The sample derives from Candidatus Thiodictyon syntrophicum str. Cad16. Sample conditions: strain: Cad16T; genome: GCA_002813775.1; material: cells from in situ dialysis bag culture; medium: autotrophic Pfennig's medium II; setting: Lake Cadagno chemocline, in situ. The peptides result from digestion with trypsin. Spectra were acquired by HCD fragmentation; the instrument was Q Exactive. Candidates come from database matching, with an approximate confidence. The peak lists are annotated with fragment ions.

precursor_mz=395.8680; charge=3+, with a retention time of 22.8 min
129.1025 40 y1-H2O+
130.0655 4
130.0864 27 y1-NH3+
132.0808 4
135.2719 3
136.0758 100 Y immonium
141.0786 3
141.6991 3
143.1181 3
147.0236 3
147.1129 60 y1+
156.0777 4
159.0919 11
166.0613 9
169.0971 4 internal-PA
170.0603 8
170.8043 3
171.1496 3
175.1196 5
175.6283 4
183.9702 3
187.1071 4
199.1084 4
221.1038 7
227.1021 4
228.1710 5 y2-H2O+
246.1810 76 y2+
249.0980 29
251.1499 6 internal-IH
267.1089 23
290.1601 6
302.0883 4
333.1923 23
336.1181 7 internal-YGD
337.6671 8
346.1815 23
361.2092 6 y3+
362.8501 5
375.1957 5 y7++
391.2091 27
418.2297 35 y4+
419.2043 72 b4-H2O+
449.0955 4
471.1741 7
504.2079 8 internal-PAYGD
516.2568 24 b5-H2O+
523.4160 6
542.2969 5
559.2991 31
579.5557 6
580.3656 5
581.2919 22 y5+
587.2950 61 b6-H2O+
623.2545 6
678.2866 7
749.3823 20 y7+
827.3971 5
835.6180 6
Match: EGIHPAYGDVK - 99%
Chemical formula: C53H80N14O17; Theoretical neutral mass: 1184.5826 Da; Error: -0.4 ppm